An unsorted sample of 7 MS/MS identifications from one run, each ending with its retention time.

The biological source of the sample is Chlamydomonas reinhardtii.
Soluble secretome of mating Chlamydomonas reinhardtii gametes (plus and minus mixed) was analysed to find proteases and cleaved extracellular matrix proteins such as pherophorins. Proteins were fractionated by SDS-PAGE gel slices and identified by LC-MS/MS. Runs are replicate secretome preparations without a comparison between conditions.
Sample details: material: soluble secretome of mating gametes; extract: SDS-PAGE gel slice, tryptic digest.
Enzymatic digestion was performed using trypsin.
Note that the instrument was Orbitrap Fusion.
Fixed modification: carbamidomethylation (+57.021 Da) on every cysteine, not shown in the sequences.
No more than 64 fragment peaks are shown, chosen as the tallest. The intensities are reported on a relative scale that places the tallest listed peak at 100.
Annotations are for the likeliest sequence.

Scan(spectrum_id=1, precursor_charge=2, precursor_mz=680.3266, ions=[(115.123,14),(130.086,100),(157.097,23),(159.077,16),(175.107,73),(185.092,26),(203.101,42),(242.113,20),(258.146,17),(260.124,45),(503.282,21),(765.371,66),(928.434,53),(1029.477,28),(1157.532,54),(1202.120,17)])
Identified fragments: 130.09: y1-NH3+ | 175.11: a2+ | 765.37: y6+ | 1157.53: y10+ | 928.43: y7+ | 260.12: b3+ | 203.10: b2+ | 1029.48: y8+ | 185.09: b2-H2O+ | 503.28: y4+ | 242.11: b3-H2O+ | 258.15: y2-NH3+ | 159.08: TG internal
Leading candidate: TTGATYFDDLQK
Probability correct: 0.99
Elution time: 77.6 minutes

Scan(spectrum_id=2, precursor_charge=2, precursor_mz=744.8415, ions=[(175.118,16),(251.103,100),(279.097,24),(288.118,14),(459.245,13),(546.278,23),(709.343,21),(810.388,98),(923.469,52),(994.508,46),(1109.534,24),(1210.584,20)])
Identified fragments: 251.10: a2+ | 810.39: y6+ | 923.47: y7+ | 994.51: y8+ | 279.10: b2+ | 1109.53: y9+ | 546.28: y4+ | 709.34: y5+ | 1210.58: y10+ | 175.12: y1+ | 288.12: TDA internal | 459.25: y3+
Leading candidate: DYTDALTYSHFR
Probability correct: 0.99
Elution time: 83.2 minutes

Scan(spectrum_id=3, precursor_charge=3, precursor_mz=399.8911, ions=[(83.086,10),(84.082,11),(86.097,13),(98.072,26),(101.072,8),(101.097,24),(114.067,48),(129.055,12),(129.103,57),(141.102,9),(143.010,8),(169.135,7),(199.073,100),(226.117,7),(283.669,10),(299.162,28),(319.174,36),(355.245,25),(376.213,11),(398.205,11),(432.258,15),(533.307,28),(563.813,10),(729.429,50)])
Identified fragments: 729.43: y7+ | 319.17: y3+ | 533.31: y5+ | 432.26: y4+ | 86.10: imm(L/I) | 376.21: y11+++ | 84.08: imm(K-NH3) | 398.21: PGDK internal | 563.81: y11++ | 141.10: a2+ | 226.12: b3+
Leading candidate: APGDKPVTISGR
Probability correct: 0.99
Elution time: 32.6 minutes

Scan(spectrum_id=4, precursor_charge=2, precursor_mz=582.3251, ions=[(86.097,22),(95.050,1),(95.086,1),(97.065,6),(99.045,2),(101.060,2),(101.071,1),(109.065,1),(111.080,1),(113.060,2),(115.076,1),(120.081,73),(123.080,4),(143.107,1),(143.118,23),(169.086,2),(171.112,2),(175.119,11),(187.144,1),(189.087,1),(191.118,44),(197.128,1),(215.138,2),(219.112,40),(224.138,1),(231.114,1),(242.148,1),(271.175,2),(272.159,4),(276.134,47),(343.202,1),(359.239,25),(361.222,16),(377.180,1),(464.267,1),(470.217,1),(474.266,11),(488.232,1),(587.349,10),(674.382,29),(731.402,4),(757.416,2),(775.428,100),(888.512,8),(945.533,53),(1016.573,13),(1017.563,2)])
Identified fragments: 775.43: y7+ | 120.08: imm(F) | 945.53: y9+ | 276.13: b3+ | 191.12: a2+ | 219.11: b2+ | 674.38: y6+ | 359.24: y3+ | 143.12: GI-CO internal | 86.10: imm(L/I) | 1016.57: y10+ | 175.12: y1+ | 474.27: y4+ | 587.35: y5+ | 888.51: y8+ | 272.16: GIT internal | 171.11: GI internal | 757.42: y7-H2O+ | 271.18: y2-NH3+ | 215.14: IT internal | 197.13: IT-H2O internal | 189.09: TS internal | 242.15: AGI internal | 464.27: y9-H2O++ | 187.14: IT-CO internal
Leading candidate: FAGITSLDALR
Probability correct: 0.99
Elution time: 102.6 minutes

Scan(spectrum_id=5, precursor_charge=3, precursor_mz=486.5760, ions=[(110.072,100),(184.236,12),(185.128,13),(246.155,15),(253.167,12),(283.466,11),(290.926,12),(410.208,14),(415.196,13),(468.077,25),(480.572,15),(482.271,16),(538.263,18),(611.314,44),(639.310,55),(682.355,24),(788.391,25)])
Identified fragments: 110.07: imm(H) | 639.31: y5+ | 611.31: b5+ | 682.36: b6+ | 538.26: y4+ | 482.27: b4+ | 480.57: precursor-H2O+++ | 246.16: y2+ | 410.21: b7++ | 415.20: y7-H2O++ | 253.17: b2-NH3+
Leading candidate: LRPDEAHTYEAR
Probability correct: 0.99
Elution time: 32.8 minutes

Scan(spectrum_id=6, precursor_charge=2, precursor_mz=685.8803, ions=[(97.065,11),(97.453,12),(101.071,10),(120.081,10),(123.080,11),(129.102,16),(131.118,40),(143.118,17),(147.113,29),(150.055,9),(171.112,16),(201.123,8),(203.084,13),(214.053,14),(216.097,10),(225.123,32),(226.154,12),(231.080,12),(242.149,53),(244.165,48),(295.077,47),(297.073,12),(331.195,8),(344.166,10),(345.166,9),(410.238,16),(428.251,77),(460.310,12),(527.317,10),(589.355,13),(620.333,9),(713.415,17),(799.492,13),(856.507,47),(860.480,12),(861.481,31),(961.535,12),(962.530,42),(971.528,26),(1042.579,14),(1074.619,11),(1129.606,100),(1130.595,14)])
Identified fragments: 1129.61: y11+ | 242.15: b2+ | 856.51: y8+ | 225.12: b2-NH3+ | 147.11: y1+ | 971.53: y9+ | 129.10: y1-H2O+ | 1042.58: y10+ | 589.36: y5+ | 799.49: y7+ | 460.31: y4+ | 101.07: imm(Q) | 620.33: y12-H2O++
Leading candidate: IQSADGPLELSLK
Probability correct: 0.99
Elution time: 90.7 minutes

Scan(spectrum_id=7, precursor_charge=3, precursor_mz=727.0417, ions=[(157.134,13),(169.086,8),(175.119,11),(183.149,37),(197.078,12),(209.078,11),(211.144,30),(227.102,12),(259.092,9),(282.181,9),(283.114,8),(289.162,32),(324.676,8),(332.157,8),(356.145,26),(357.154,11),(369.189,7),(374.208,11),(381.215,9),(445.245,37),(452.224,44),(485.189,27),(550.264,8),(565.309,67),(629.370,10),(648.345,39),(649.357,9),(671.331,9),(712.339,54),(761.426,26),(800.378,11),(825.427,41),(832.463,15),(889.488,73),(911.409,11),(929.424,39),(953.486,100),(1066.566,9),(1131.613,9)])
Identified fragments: 953.49: y8+ | 889.49: y8-CH4SO+ | 565.31: y4+ | 712.34: y5+ | 452.22: y3+ | 825.43: y6+ | 648.35: y5-CH4SO+ | 183.15: PI-CO internal | 445.25: APIY internal | 289.16: y2+ | 211.14: PI internal | 485.19: PEEE internal | 356.15: PEE internal | 761.43: y6-CH4SO+ | 832.46: y7-CH4SO+ | 157.13: a2+ | 227.10: PE internal | 175.12: y1+ | 374.21: PIY internal | 629.37: b6+ | 282.18: b3+ | 259.09: EE internal | 1131.61: y10-CH4SO+ | 1066.57: y9+
Leading candidate: LAPIYAPEEELGALM(+15.99)LYNR
Probability correct: 0.98
Elution time: 131.2 minutes